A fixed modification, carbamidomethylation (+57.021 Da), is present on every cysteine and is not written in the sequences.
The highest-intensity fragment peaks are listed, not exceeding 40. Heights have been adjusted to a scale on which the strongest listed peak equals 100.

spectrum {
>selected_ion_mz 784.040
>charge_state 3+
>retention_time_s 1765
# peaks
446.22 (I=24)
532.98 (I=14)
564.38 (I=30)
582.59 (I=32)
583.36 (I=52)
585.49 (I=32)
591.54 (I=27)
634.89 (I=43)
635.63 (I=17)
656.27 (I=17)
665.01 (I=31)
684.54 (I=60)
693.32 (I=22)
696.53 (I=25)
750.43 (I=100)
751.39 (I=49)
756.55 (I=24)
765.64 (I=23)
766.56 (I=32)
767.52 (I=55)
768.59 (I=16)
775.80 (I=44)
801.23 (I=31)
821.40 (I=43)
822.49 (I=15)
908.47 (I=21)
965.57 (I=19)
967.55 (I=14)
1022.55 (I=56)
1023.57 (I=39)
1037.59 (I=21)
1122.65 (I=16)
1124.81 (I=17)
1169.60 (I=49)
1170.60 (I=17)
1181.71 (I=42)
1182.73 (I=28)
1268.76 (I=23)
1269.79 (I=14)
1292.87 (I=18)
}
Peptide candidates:
- PVHVASQDFTVM[Oxidation]GGSAGETQSTK 0.90
Modified residues: oxidation on M12 | Calculated mass: 2349.0907 Da | Explained intensity: 70% | Cleavages seen: 8 of 22 | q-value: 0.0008 | From protein: Methylmalonyl-CoA carboxyltransferase (H641_04588, U1EZ43) | Location: 97-119 | Taxon: Cutibacterium granulosum | Measured neutral mass: 2349.098 Da | Residues the ladder does not order: P1-T10, G17-E18, T19-K23
Interpreted peaks:
y5	564.38
b11-H2O 2+	582.59
y12 2+	585.49
b11 2+ or b6	591.54
y13 2+	634.89
b12 2+	665.01
b13-H2O 2+	684.54
y6 or b13 2+	693.32
y7	750.43
y7 isotope	751.39
b15-H2O 2+	756.55
b15 2+	765.64
b16 2+	801.23
y8	821.40
y8 isotope	822.49
y9	908.47
y10	965.57
y11	1022.55
y11 isotope	1023.57
y12	1169.60
y12 isotope	1170.60
b11	1181.71
b11 isotope	1182.73
y13	1268.76
y13 isotope	1269.79

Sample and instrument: Organism: Cutibacterium granulosum DSM 20700. Digestion enzyme: trypsin. Instrument: Orbitrap Fusion Lumos, CID. Fragments were measured at unit resolution, so match them within 0.5 m/z.